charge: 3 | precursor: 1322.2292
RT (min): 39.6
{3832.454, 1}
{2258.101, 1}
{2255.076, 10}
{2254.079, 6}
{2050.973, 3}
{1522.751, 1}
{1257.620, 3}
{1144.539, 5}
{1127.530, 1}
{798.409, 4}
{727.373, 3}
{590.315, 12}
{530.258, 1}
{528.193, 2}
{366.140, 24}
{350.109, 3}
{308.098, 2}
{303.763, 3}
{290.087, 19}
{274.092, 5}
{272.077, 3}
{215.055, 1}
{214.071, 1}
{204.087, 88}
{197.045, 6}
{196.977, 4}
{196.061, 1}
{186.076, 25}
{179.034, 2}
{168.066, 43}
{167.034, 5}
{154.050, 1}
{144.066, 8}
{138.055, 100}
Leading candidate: SSLNQTYIC(+57.02)SVAHPASSTK plus an N-glycan near 1914 Da; its composition is open
Est. probability: 90%
Neutral mass: 3963.666 Da
Explained peaks:
- ox HexNAc fragment, 138.06
- ox HexNAc fragment, 144.07
- ox HexNAc-2H2O, 168.07
- ox HexNAc-H2O, 186.08
- ox HexNAc, 204.09
- ox NeuAc-H2O, 274.09
- ox HexHexNAc, 366.14
- ox Hex2HexNAc, 528.19
- b5, 530.26
- y6, 590.32
- y7, 727.37
- y8, 798.41
- y11, 1144.54
- y12, 1257.62
- Y0, 2050.97
- Y1, 2254.08
- Y1 isotope, 2255.08

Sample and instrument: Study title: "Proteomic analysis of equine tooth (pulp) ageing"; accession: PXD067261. The sample was prepared from Equus caballus. Conditions of this sample: material: dental pulp of cheek tooth; extract: guanidine hydrochloride extract. Peptides were produced with trypsin as the protease. Instrument: Q Exactive HF.